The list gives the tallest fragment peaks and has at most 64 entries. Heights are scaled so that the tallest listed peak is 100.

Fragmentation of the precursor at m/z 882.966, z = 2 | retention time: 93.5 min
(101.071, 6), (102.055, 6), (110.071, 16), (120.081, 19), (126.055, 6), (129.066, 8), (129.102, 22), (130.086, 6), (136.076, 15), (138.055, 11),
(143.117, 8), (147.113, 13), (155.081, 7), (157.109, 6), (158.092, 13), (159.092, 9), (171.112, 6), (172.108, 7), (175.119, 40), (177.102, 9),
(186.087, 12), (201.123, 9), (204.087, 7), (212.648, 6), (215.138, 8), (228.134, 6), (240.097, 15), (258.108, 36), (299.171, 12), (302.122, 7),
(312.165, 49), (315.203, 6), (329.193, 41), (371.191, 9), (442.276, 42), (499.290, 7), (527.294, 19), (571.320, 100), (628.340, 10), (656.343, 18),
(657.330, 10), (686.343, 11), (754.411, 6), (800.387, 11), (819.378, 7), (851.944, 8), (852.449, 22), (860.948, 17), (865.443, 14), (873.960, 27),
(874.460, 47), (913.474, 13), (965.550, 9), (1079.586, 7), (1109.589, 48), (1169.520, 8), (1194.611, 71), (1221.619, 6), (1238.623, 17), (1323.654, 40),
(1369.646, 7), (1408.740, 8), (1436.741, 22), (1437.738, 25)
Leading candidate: (+27.99)-TQLREPVLNDELPGR
Match probability: 85%
Other possibilities: none in contention
Modifications: formylation on the N-terminus
Formula: C75H125N23O26
Calculated mass: 1763.9166 Da
Bonds covered: 11 of 14
Taxon: Mus musculus
Measured neutral mass: 1763.917 Da
Residues the ladder does not order: T1-Q2, P6-V7, P13-G14
Peaks accounted for:
m/z 101.071: Q immonium
m/z 102.055: a1
m/z 155.081: internal-PG
m/z 157.109: y1-H2O
m/z 158.092: y1-NH3
m/z 175.119: y1
m/z 228.134: internal-LN
m/z 240.097: b2-H2O
m/z 258.108: b2
m/z 312.165: y3-NH3
m/z 329.193: y3
m/z 371.191: b3
m/z 442.276: y4
m/z 527.294: b4
m/z 571.320: y5
m/z 628.340: a5
m/z 656.343: b5
m/z 686.343: y6
m/z 754.411: y13++
m/z 800.387: y7
m/z 852.449: b7
m/z 873.960: precursor-H2O++
m/z 874.460: precursor-NH3++
m/z 913.474: y8
m/z 965.550: b8
m/z 1079.586: b9
m/z 1109.589: y10
m/z 1194.611: b10
m/z 1221.619: y11-NH3
m/z 1238.623: y11
m/z 1323.654: b11
m/z 1408.740: a12
m/z 1436.741: b12
m/z 1437.738: b12 isotope

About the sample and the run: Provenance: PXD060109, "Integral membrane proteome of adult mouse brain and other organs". The sample material stems from Mus musculus. Recorded for this sample: genotype: wild type; material: lung; extract: integral membrane fraction (carbonate-extracted); time: adult. The sample was digested using trypsin.